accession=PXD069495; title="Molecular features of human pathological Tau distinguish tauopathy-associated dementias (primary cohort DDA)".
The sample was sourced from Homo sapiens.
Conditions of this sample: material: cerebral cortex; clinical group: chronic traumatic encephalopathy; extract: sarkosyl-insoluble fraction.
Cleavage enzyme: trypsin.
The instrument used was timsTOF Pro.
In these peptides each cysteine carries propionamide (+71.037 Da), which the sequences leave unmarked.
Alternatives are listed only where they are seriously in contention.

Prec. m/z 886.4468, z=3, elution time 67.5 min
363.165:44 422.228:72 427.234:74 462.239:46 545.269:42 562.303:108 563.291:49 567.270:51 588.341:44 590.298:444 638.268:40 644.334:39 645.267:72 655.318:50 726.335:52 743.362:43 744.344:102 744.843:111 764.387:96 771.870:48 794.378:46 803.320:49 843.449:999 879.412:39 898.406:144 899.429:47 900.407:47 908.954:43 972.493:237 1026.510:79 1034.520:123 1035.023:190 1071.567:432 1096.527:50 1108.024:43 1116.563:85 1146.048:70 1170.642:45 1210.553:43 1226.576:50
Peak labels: 843.449 [b8]; 590.298 [b5]; 1071.567 [y10]; 972.493 [y9]; 1035.023 [y19(2+) 13C]; 1034.520 [y19(2+)]; 562.303 [a5]; 764.387 [y14(2+)]; 427.234 [b4]; 422.228 [y8(2+)]; 1226.576 [b11-H2O]; 899.429 [y16-NH3(2+)]; 1170.642 [y11]; 588.341 [y5]; 363.165 [int(AQY)]
Rank 1: VQAQYPGVCINNEVVEPSAEQIAK
Assignment confidence: probable, 90%
Close rivals: nothing close
Elemental formula: C115H185N31O39S | Calculated mass: 2656.3167 Da | Error: +0.7 ppm | Matched intensity: 67% | Cleavages seen: 9 of 23 | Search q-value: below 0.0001 | Observed mass: 2656.319 Da